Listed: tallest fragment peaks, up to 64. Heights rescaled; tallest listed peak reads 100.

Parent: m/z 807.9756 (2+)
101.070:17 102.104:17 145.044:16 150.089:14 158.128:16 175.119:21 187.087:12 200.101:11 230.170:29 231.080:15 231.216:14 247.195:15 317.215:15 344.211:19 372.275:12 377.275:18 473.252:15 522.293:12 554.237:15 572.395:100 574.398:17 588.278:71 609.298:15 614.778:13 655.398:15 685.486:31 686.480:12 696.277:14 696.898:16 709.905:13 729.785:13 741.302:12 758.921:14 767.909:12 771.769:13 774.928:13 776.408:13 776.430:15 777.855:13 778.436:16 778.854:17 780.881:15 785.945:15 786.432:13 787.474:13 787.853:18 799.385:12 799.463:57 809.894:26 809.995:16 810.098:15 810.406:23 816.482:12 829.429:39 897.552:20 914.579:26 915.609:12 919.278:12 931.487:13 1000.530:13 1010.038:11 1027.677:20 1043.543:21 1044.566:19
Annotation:
  572.395 y3
  685.486 y4
  914.579 y6
  1027.677 y7
  344.211 b1
  473.252 b2
  588.278 b3
  829.429 b5
  1043.543 b7
  897.552 y6-NH3
  799.463 parent-NH3 2+
  101.070 imm(Q)
  230.170 whole tag
Peptide candidates:
- (tmt)-NEDIQTLPVK(tmt) (high, 99%)
Mods: a TMT 6/10/11-plex tag on the N-terminus and a TMT 6/10/11-plex tag on K10
Formula: C66[13C]8H125N15[15N]2O22
Monoisotopic mass: 1613.9394 Da
Precursor mass error: -1.7 ppm
From protein: Uncharacterized protein (HaLaN_09308, A0A699Z359)
Location: 64-73
Measured neutral mass: 1613.937 Da
Peptide ends: one end was not made by the enzyme
Order not fixed by the main ion series: P8-K10

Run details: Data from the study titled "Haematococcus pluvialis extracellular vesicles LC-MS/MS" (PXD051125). Recorded for this sample: organism: Haematococcus pluvialis; material: extracellular vesicles from culture medium; treatment: high light (350 µmol/m2/s) and sodium acetate (45 mM) stress; extract: exosome protein extraction kit, tryptic peptides; method: TMT labelling, HPLC fractionation, LC-MS/MS. Proteolysis was carried out with trypsin.